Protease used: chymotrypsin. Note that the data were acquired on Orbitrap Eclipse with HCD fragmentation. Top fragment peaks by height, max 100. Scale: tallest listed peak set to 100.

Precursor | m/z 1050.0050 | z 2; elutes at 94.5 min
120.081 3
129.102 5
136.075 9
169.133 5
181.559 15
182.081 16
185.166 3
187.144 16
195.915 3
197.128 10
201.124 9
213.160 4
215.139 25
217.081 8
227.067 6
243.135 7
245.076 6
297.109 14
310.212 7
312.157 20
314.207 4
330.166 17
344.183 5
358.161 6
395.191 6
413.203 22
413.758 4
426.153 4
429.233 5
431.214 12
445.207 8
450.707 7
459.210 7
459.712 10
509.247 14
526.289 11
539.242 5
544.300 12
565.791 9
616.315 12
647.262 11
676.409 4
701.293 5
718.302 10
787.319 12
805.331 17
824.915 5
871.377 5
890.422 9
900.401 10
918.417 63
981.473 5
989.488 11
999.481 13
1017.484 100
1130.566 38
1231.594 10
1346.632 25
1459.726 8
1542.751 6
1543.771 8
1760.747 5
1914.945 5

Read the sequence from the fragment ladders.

The precursor ion at m/z 1050.0050 carries charge 2+, so its neutral mass is 2097.995 Da.

y series, read from the C-terminus, beginning at water plus a proton (19.018):
y1 182.081: +163.063 = Y
y2 297.109: +115.028 = D
y3 426.153: +129.044 = E
y4 539.242: +113.089 = L/I
MH+ exceeds the last y ion by 1559.76, corresponding to an unread stretch

b series, N-terminal residue first, counted from a proton (1.007):
b? 445.207: +444.200 = an unread stretch
b? 647.262: +202.055 = tentatively D + S, order unknown
b? 718.302: +71.040 = A
b? 805.331: +87.029 = S
b? 918.417: +113.086 = L/I
b? 1017.484: +99.067 = V
b? 1130.566: +113.082 = L/I
b? 1231.594: +101.028 = T
b? 1346.632: +115.038 = D
b? 1459.726: +113.094 = L/I

b 1459.726 plus y 539.242 differs from the neutral mass plus two protons by 101.04 = T

The steps fix [gap 444.200][gap 202.055]ASLVLTDLTLEDY, where a mass stands for residues that they leave open. L = Leu or Ile.

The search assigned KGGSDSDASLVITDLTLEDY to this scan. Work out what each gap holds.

KGGSD accounts for the 444.200 gap (calc. 444.197).
SD accounts for the 202.055 gap (calc. 202.059).
The peptide's calculated mass is 2097.995 Da.

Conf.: confident
What each peak is: y1 (182.081), y2 (297.109), y3 (426.153), y4 (539.242), b5 (445.207), b7 (647.262), b8 (718.302), b9 (805.331), b10 (918.417), b10^2 (459.712), b11 (1017.484), b11^2 (509.247), b12 (1130.566), b12^2 (565.791), b13 (1231.594), b13^2 (616.315), b14 (1346.632), b15 (1459.726), b9-H2O (787.319), b10-H2O (900.401), b10-H2O^2 (450.707), b11-H2O (999.481), b16-H2O (1542.751), b16-NH3 (1543.771), a10 (890.422), a11 (989.488), int(LV-CO) (185.166), int(IT-CO) (187.144), int(IT-H2O) (197.128), int(SL) (201.124), int(LV) (213.160), int(IT) (215.139), int(TD) (217.081), int(ED-H2O) (227.067), int(LE) (243.135), int(ED) (245.076), int(ITD-H2O) (312.157), int(VIT) (314.207), int(ITD) (330.166), int(TLE) (344.183), int(LED) (358.161), int(VITD) (429.233), int(TDLT) (431.214), int(TLED) (459.210), imm. Y (136.075)